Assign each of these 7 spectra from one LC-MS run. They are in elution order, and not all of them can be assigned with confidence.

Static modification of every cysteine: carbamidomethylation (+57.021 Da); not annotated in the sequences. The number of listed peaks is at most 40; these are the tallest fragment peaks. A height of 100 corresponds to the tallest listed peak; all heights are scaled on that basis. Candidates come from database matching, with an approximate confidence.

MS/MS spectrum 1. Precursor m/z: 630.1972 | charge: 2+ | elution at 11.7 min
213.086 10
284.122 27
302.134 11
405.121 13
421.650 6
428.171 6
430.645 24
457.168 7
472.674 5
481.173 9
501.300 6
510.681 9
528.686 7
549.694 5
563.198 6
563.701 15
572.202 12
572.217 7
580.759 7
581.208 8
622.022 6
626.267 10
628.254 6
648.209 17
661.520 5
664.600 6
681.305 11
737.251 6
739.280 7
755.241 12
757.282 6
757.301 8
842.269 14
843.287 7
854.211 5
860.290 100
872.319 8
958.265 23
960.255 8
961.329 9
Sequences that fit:
1. EATPDGGEDS[Phospho]DS (moderate)
2. EATPDGGEDSDS[Phospho] (very low)
Positional isomers that this scan does not fully resolve.
Observed mass: 1258.380 Da
Ions assigned for the leading candidate: 958.265 y(9), 302.134 b(3), 628.254 b(7), 757.301 b(8), 872.319 b(9), 405.121 y(4)-H3PO4, 648.209 y(7)-H3PO4, 860.290 y(9)-H3PO4, 961.329 y(10)-H3PO4, 284.122 b(3)-H2O, 739.280 b(8)-H2O, 581.208 precursor-H3PO4^2+, 213.086 internal-PD

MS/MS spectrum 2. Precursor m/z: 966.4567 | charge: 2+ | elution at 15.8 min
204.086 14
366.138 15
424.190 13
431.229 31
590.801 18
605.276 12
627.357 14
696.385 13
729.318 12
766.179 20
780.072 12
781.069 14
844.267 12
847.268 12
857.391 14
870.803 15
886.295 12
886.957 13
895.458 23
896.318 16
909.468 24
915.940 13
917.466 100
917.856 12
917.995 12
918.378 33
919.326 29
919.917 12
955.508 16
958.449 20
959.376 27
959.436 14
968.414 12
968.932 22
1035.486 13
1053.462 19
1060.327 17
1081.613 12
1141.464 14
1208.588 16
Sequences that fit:
1. TTPQQGASGPGRS[Phospho]PVGQAR (low)
Observed mass: 1930.899 Da
Ions assigned: 431.229 y(4), 627.357 y(6), 915.940 y(18)^2+, 696.385 y(7)-H3PO4, 917.466 precursor-H3PO4^2+

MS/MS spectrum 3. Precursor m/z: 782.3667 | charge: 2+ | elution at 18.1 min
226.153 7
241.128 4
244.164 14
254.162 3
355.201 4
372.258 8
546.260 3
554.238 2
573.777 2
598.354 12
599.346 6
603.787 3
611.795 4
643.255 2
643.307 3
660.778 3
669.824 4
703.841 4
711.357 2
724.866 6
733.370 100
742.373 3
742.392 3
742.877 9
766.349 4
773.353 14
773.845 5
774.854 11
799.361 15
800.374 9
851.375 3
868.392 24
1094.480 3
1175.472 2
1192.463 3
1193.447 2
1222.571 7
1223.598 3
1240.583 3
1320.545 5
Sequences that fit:
1. RPETWES[Phospho]PEKPK (high)
Molecular formula: C66H103N18O24P; Error: +3.7 ppm; Observed mass: 1562.719 Da
Ions assigned: 244.164 y(2), 372.258 y(3), 598.354 y(5), 254.162 b(2), 799.361 b(6), 1192.463 b(9), 1320.545 b(10), 660.778 b(10)^2+, 226.153 y(2)-H2O, 868.392 b(7)-H3PO4, 1094.480 b(9)-H3PO4, 1222.571 b(10)-H3PO4, 611.795 b(10)-H3PO4^2+, 355.201 a(3), 733.370 precursor-H3PO4^2+, 773.353 precursor-H2O^2+, 773.845 precursor-NH3^2+

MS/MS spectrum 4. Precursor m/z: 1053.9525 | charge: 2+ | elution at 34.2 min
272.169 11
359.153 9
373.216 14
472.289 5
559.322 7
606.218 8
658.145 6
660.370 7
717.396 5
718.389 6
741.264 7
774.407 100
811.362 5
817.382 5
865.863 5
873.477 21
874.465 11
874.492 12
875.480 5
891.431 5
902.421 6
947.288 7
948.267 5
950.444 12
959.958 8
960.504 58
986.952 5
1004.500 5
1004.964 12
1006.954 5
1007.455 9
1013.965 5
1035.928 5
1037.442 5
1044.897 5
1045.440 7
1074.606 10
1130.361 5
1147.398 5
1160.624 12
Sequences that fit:
1. TSSTCS[Phospho]NESLSVGGTSVTPR (low)
2. TSST[Phospho]CSNESLSVGGTSVTPR (very low)
3. TSS[Phospho]TCSNESLSVGGTSVTPR (very low)
4. TS[Phospho]STCSNESLSVGGTSVTPR (very low)
Positional isomers that this scan does not fully resolve.
Observed mass: 2105.890 Da
Ions assigned for the leading candidate: 272.169 y(2), 373.216 y(3), 472.289 y(4), 559.322 y(5), 660.370 y(6), 717.396 y(7), 774.407 y(8), 873.477 y(9), 960.504 y(10), 1160.624 y(12), 865.863 y(16)^2+, 947.288 b(8), 1147.398 b(10), 359.153 b(4)-H2O, 606.218 b(6)-H3PO4, 1130.361 b(10)-NH3, 1004.964 precursor-H3PO4^2+, 1045.440 precursor-NH3^2+

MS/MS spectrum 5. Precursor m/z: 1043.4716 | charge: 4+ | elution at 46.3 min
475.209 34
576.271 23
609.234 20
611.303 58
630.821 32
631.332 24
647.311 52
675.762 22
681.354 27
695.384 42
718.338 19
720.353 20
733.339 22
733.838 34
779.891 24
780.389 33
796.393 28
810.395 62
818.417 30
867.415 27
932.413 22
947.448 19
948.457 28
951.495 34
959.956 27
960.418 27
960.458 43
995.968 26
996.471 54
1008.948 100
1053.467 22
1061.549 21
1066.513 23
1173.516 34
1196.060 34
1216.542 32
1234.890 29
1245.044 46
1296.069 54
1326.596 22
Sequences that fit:
1. AQPSSPLEGQAEGVETTGSQEAPGGGHSPS[Phospho]PPDQQPIYFR (low)
2. AQPSSPLEGQAEGVETTGSQEAPGGGHS[Phospho]PSPPDQQPIYFR (very low)
Positional isomers that this scan does not fully resolve.
Observed mass: 4169.857 Da
Ions assigned for the leading candidate: 695.384 y(5), 951.495 y(7), 630.821 y(10)^2+, 960.418 y(17)^2+, 1008.948 y(18)^2+, 1216.542 y(22)^2+, 1245.044 y(23)^2+, 681.354 b(7), 810.395 b(8), 867.415 b(9), 1066.513 b(11), 959.956 y(18)-H3PO4^2+, 1196.060 y(23)-H3PO4^2+, 611.303 internal-PSSPLE, 960.458 y(18)-H3PO4^2+ M+1

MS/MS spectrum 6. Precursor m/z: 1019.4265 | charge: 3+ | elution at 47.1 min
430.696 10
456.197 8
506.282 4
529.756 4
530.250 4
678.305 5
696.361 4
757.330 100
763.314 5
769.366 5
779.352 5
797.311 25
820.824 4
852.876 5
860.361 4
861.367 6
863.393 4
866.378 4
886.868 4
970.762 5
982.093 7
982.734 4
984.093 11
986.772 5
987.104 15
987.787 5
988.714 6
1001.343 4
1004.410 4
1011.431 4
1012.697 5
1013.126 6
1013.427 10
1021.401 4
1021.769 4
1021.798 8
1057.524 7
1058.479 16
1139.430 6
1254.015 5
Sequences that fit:
1. YSLADQTSGDQSPLPPCT[Phospho]PTPPCAEMR (low)
2. YSLADQTSGDQS[Phospho]PLPPCTPTPPCAEMR (low)
Positional isomers that this scan does not fully resolve.
Observed mass: 3055.258 Da
Ions assigned for the leading candidate: 763.314 y(6), 860.361 y(7), 430.696 y(7)^2+, 1058.479 y(9), 797.311 y(13)^2+, 1254.015 y(22)^2+, 678.305 b(6), 779.352 b(7), 866.378 b(8), 1021.401 b(10)-NH3, 986.772 precursor-H3PO4^3+, 1013.427 precursor-H2O^3+, 987.104 precursor-H3PO4^3+ M+1

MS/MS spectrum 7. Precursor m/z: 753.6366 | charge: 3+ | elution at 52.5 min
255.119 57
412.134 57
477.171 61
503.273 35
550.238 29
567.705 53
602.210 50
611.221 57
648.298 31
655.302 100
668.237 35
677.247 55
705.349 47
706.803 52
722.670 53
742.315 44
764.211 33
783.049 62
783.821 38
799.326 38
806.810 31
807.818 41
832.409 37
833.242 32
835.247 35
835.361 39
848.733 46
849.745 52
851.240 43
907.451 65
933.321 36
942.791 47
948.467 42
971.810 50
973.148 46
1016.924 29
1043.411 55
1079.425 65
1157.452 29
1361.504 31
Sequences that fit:
1. HNS[Phospho]ESESVPSSMFILEDDR (low)
2. HNSES[Phospho]ESVPSSMFILEDDR (very low)
Positional isomers that this scan does not fully resolve.
Observed mass: 2257.888 Da
Ions assigned for the leading candidate: 907.451 y(7), 655.302 y(11)^2+, 764.211 b(6), 851.240 b(7), 567.705 b(10)^2+, 611.221 b(11)^2+, 806.810 b(14)^2+, 833.242 b(7)-H2O, 602.210 b(11)-H2O^2+, 668.237 b(12)-NH3^2+

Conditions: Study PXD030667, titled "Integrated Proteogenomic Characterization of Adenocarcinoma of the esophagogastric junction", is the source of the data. Biological source: Homo sapiens. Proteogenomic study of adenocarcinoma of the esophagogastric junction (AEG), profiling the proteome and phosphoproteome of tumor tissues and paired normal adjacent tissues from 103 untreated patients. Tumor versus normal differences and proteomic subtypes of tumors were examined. The protease used was trypsin. Instrument for these spectra: autoflex.